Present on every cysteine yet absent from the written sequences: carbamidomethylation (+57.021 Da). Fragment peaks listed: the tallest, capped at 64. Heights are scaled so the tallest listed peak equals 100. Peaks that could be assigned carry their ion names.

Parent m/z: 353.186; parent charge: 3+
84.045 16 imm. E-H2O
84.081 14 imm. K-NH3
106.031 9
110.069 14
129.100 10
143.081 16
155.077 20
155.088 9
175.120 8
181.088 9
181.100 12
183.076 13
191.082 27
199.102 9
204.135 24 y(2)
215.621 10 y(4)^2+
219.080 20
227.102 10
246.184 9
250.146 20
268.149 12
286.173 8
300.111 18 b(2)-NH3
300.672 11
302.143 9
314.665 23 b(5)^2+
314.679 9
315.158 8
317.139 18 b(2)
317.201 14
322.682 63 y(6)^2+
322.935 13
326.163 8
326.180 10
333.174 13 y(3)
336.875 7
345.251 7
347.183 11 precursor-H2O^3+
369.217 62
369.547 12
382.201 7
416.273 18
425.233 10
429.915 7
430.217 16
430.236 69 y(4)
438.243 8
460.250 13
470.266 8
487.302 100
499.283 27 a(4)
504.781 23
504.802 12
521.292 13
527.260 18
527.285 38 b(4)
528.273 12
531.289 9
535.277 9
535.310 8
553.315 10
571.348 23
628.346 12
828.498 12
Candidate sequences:
  CRPLTPEGK (99%)
Elemental formula: C44H76N14O14S
Theoretical neutral mass: 1056.5386 Da
Explained intensity: 31%
Protein match: NPC intracellular cholesterol transporter 1 (NPC1, O15118)
Protein positions: 979-987

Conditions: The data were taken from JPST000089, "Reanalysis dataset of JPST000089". Sampled organism(s): Homo sapiens. Recorded for this sample: strain: TIG-120; material: dermal fibroblast cells. The proteins had been digested by trypsin. The peptides were measured on TripleTOF 5600.